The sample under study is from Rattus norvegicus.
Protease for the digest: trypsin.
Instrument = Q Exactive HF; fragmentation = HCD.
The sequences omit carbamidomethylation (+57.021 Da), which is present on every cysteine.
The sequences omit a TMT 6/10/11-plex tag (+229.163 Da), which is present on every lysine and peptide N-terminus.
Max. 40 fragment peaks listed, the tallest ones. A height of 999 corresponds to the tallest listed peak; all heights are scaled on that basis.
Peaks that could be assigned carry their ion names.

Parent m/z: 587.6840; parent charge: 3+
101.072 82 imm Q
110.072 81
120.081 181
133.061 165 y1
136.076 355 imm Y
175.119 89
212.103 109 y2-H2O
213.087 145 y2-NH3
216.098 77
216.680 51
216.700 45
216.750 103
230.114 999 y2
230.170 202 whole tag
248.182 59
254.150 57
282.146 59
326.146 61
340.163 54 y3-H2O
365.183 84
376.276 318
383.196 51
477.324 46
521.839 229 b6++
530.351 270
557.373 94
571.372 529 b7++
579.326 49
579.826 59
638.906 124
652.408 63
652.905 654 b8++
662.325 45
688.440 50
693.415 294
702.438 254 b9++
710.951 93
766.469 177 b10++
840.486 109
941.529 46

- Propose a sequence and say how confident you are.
  * SGKPLTVYVQPN | 99%

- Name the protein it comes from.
  Glutamyl aminopeptidase (Enpep, P50123), residues 295 to 306 (not unique: other genes encoding it, 1).

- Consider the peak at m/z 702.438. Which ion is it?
  The ion b9++ gives the peak at m/z 702.438; it corresponds to the first 9 residues (SGKPLTVYV), charge 2+.

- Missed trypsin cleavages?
  Zero.